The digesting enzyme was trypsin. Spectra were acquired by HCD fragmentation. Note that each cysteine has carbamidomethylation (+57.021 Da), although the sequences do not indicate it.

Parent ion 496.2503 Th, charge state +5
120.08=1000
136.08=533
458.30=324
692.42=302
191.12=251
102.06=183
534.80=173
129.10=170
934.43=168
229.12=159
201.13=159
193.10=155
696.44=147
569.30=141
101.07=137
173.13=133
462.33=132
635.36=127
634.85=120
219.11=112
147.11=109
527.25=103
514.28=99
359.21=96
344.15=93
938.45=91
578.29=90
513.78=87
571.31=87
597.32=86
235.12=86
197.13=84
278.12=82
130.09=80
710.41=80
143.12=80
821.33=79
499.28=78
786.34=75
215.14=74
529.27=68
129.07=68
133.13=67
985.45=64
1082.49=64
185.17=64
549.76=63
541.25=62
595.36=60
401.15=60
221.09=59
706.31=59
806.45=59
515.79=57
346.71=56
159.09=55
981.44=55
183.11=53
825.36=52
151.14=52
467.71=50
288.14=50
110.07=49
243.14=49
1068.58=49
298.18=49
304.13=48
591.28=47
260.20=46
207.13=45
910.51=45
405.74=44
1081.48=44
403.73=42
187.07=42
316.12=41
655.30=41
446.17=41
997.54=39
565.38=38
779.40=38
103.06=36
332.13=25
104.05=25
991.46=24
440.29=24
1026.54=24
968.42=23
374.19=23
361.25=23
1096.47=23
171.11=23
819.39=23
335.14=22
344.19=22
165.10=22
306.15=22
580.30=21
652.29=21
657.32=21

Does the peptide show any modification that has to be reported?
None.

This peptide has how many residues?
The peptide has 21 residues.

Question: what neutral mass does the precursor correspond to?
That works out to 2476.215 Da: (m/z − 1.00728) × 5.

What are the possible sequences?
IDDFKAEDFQIEGYNPHPTIK
Chance of being right: 0.99

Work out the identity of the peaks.
y1 = 147.11 | y2 = 260.20 | y3 = 361.25 | y4 = 458.30 | y5 = 595.36 | y5++ = 298.18 | y6 = 692.42 | y6++ = 346.71 | y7 = 806.45 | y7++ = 403.73 | y9 = 1026.54 | y9++ = 513.78 | y10++ = 578.29 | b2 = 229.12 | b3 = 344.15 | b7 = 819.39 | b8 = 934.43 | b8++ = 467.71 | b9 = 1081.48 | b9++ = 541.25 | y1-H2O = 129.10 | y1-NH3 = 130.09 | y4-H2O = 440.29 | y10-H2O++ = 569.30 | a2 = 201.13 | int. EG = 187.07 | int. GY-CO = 193.10 | int. TI-H2O = 197.13 | int. PH-CO = 207.13 | int. TI = 215.14 | int. GY = 221.09 | int. PH = 235.12 | int. IE = 243.14 | int. YN = 278.12 | int. GYN = 335.14 | imm Q = 101.07 | imm E = 102.06 | imm H = 110.07 | imm F = 120.08 | imm Y = 136.08 | y9++ isotope = 514.28

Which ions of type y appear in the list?
y1, y2, y3, y4, y5, y6, y7, y9 and y10.

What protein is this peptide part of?
Thymidylate synthase (TYMS, P04818), residues 288 to 308.